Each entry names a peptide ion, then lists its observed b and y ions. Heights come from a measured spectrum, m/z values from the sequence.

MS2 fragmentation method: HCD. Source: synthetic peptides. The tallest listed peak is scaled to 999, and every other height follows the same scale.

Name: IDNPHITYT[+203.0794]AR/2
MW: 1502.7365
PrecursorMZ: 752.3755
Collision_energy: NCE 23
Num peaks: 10
343.161 160 b3
532.772 170 y7++
577.273 170 b5
581.299 999 y8++
638.320 559 y9++
690.357 400 b6
713.346 150 y4
814.394 779 y5
927.478 200 y6
1064.537 140 y7

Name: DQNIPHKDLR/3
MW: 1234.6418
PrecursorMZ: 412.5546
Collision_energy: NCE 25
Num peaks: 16
175.119 20 y1
244.093 250 b2
266.166 30 y4++
288.203 509 y2
334.696 160 y5++
358.136 80 b3
383.222 999 y6++
403.230 70 y3
439.764 140 y7++
471.220 10 b4
474.730 20 b8++
496.785 519 y8++
531.325 110 y4
560.815 40 y9++
668.384 40 y5
765.437 290 y6

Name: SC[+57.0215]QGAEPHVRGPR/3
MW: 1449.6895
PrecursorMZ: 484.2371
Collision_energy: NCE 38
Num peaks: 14
175.119 120 y1
248.070 180 b2
272.172 40 y2
292.685 20 y5++
329.193 110 y3
361.214 40 y6++
409.741 999 y7++
474.262 90 y8++
485.294 20 y4
509.781 130 y9++
538.291 899 y10++
602.321 500 y11++
721.422 20 y6
818.474 60 y7

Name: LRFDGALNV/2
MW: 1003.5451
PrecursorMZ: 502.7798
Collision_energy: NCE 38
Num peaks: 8
118.086 120 y1
232.129 120 y2
270.192 60 b2
532.288 290 b4
589.309 270 b5
660.346 999 b6
773.430 260 b7
887.473 150 b8

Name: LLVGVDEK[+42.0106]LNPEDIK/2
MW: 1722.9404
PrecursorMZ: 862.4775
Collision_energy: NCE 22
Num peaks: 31
147.113 170 y1
227.175 340 b2
260.197 200 y2
326.244 130 b3
375.224 100 y3
383.265 160 b4
482.334 220 b5
504.266 30 y4
597.361 90 b6
601.319 759 y5
621.814 20 y10++
671.348 10 y11++
699.859 160 y12++
715.362 539 y6
726.403 70 b7
749.393 999 y13++
805.935 90 y14++
828.446 250 y7
896.509 180 b8
998.552 160 y8
1009.593 280 b9
1123.636 430 b10
1127.594 160 y9
1220.688 10 b11
1242.621 619 y10
1341.690 110 y11
1349.731 50 b12
1398.711 420 y12
1464.758 110 b13
1497.780 100 y13
1577.842 110 b14

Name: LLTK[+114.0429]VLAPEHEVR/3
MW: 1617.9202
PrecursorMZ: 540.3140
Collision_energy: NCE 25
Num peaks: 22
175.119 20 y1
227.175 200 b2
270.648 40 y4++
274.187 30 y2
328.223 40 b3
383.696 370 y6++
403.230 20 y3
419.214 190 y7++
475.756 70 y8++
525.291 100 y9++
570.361 20 b4
646.359 160 y10++
669.331 20 y5
669.429 50 b5
696.883 999 y11++
753.425 190 y12++
766.384 280 y6
782.513 30 b6
837.421 90 y7
853.551 70 b7
950.505 80 y8
1049.574 70 y9

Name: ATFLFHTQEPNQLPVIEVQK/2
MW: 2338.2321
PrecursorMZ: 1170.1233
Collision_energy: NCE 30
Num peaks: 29
147.113 80 y1
275.171 210 y2
320.160 110 b3
374.240 250 y3
433.245 150 b4
503.282 420 y4
580.313 90 b5
616.366 260 y5
707.841 210 b12++
715.435 20 y6
717.372 230 b6
764.383 120 b13++
812.488 999 y7
812.910 20 b14++
818.420 240 b7
862.444 30 b15++
880.471 150 y15++
925.572 150 y8
946.478 240 b8
954.005 30 y16++
1075.521 699 b9
1264.726 390 y11
1286.616 70 b11
1393.769 30 y12
1414.675 150 b12
1527.759 370 b13
1622.875 70 y14
1723.880 20 b15
1759.934 20 y15

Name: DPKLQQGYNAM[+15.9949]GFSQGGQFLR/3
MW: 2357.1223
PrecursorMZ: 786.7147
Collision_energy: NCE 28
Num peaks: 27
175.119 171 y1
288.203 114 y2
341.182 57 b3
435.271 114 y3
454.266 57 b4
522.759 57 b9++
558.278 171 b10++
563.330 29 y4
582.325 114 b5
620.352 171 y5
622.298 114 y11++
631.795 114 b11++
657.817 57 y12++
660.306 29 b12++
677.373 828 y6
710.383 114 b6
767.405 57 b7
805.432 371 y7
841.386 29 b15++
888.910 29 y16++
892.464 999 y8
930.468 143 b8
1039.532 171 y9
1044.511 114 b9
1096.553 542 y10
1115.548 143 b10
1243.589 114 y11

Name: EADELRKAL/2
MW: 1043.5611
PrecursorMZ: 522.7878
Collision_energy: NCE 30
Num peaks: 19
132.102 170 y1
201.087 260 b2
203.139 290 y2
300.713 90 y5++
316.114 120 b3
331.234 120 y3
365.235 330 y6++
421.722 50 b7++
422.748 500 y7++
445.157 60 b4
457.241 999 b8++
458.267 779 y8++
487.335 300 y4
600.419 380 y5
714.342 110 b6
729.462 330 y6
844.489 899 y7
913.474 130 b8
915.526 120 y8

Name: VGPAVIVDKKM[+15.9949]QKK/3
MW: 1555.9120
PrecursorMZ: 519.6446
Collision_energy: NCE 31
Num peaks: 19
147.113 53 y1
157.097 140 b2
254.150 35 b3
325.187 88 b4
403.749 193 y6++
424.255 35 b5
461.263 35 y7++
510.797 88 y8++
550.302 35 y4
567.339 316 y9++
616.873 368 y10++
652.392 351 y11++
678.397 35 y5
700.918 473 y12++
729.429 999 y13++
806.492 35 y6
921.519 18 y7
1020.587 35 y8
1133.671 18 y9